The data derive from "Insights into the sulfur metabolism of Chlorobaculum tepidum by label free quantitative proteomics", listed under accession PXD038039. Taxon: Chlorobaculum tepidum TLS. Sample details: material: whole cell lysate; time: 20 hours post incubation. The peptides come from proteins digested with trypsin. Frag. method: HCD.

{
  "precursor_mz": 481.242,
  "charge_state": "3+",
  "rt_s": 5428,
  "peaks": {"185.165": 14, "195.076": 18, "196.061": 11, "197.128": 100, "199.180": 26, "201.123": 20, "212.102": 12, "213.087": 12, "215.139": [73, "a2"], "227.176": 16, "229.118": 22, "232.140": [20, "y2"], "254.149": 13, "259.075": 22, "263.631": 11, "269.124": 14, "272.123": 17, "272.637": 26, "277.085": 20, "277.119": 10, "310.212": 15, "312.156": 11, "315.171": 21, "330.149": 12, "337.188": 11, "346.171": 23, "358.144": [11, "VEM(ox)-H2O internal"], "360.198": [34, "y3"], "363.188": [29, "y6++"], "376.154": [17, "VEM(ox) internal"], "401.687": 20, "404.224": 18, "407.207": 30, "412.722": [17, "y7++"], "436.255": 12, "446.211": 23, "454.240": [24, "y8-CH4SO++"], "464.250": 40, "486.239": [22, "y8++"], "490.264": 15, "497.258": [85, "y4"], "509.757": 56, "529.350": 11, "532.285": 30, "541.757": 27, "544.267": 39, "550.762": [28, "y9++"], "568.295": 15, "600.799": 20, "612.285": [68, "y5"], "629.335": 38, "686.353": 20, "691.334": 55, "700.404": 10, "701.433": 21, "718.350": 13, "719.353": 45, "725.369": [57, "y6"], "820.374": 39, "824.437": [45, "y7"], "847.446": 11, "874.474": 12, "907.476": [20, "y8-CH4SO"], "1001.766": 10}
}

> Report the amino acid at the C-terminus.
That is arginine (R).

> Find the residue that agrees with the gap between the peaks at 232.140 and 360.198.
For a gap of 128.058, the match is glutamine (Q), with residue mass 128.059.

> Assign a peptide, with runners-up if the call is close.
EIVEM(ox)VLDHQGR (prob. 0.99)

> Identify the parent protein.
3-deoxy-D-manno-octulosonate 8-phosphate phosphatase (CT0087, Q8KG81), residues 169 to 180.

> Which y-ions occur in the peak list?
y2, y3, y4, y5, y6, y7, y8 and y9.

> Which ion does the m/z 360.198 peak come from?
The peak at m/z 360.198 is assigned to y3, which represents the last 3 residues (QGR), charge 1+.

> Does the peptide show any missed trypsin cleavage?
Zero missed sites.